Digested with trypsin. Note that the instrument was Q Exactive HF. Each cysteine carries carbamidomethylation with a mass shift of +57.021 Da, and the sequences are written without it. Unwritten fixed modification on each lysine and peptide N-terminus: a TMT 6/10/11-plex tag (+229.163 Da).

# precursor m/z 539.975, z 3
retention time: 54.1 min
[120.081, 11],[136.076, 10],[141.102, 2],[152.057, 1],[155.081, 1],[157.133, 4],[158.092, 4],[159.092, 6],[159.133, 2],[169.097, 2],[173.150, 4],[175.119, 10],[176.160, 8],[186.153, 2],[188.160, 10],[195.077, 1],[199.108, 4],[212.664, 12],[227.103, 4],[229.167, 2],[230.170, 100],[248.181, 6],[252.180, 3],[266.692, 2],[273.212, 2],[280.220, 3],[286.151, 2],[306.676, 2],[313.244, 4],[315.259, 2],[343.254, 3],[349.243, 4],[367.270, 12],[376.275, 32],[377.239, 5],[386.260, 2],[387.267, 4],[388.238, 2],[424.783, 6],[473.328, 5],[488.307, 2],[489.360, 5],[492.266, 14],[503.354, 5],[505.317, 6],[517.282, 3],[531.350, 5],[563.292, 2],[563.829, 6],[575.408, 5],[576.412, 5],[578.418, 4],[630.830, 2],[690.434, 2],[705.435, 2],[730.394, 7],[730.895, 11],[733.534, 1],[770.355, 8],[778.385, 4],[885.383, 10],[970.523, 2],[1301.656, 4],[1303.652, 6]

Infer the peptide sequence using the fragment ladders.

The precursor ion (m/z 539.975, charge 3+) has a neutral mass of 1616.903 Da.

Here is the b series, read from the N-terminus and starting from a proton (1.007):
b1 377.239: +376.232 = F with the terminal +229.16
b2 492.266: +115.027 = D
b4 770.355: +278.089 = a gap that could be D + Y, or F + M, or M + M(+15.99)
b5 885.383: +115.028 = D
MH+ less water exceeds the last b ion by 714.52, corresponding to perhaps K(+229.16) + K(+229.16)

From these steps alone: FD[278.089 Da]D[714.52 Da].

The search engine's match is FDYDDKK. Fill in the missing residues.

278.089 = YD (calculated 278.090)
714.52 = K[TMT6plex]K[TMT6plex] (calculated 714.516)
Its calculated mass is 1616.902 Da, and the precursor gives 1616.903.

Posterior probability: 0.99
Peak labels: F immonium = 120.081, Y immonium = 136.076, tag ion = 230.170, a1 = 349.243, y2^2+ = 367.270, y1 = 376.275, b1 = 377.239, y3^2+ = 424.783, b2 = 492.266, y5^2+ = 563.829, y2 = 733.534, b4 = 770.355, b5 = 885.383